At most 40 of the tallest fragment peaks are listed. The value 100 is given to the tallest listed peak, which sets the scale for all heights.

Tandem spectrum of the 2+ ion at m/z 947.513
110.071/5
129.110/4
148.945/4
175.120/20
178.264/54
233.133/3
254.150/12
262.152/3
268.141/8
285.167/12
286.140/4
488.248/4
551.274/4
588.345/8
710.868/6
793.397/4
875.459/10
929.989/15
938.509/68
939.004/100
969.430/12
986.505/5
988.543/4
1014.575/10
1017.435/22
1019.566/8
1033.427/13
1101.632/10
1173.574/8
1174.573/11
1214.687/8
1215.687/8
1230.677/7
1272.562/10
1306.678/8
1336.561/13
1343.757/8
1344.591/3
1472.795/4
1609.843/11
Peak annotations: 175.120 = y1 +R, 262.152 = y2 +S, 588.345 = y5 +NIV, 875.459 = y8 +ASE, 988.543 = y9 +I, 1101.632 = y10 +L, 1230.677 = y11 +E, 1343.757 = y12 +I, 1472.795 = y13 +E, 1609.843 = y14 +H, 285.167 = b2 +QR, 551.274 = b4 +HE, 793.397 = b6 +IE, 1019.566 = b8 +LI, 1306.678 = b11 +ASE, 710.868 = b12^2+ +N, 268.141 = b2-NH3, 938.509 = precursor-H2O^2+, 939.004 = precursor-NH3^2+, 110.071 = imm. H
Call: QRHEIELIASENIVSR
Conf.: 99%
Elemental formula: C80H136N26O27; Backbone bonds with an ion: 11 of 15; Protein match: Serine hydroxymethyltransferase (glyA, Q2KA25); Location: 32-47; Organism: Rhizobium etli; Precursor neutral mass: 1893.011 Da; Order not fixed by the main ion series: Q1-R2, A9-E11, I13-V14

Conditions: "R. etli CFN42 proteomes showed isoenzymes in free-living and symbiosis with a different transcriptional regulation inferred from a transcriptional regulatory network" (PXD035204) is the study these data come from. The biological source of the sample is Rhizobium etli CFN 42. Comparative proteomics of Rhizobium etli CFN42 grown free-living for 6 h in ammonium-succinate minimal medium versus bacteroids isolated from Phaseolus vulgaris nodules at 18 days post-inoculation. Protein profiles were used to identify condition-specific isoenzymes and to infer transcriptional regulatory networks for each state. Experimental condition: strain: CFN42; material: free-living cells; setting: free-living culture; time: 6 h growth; medium: minimal medium with ammonium chloride and succinate. Proteolysis was carried out with trypsin. How were the spectra acquired? On LTQ, using HCD.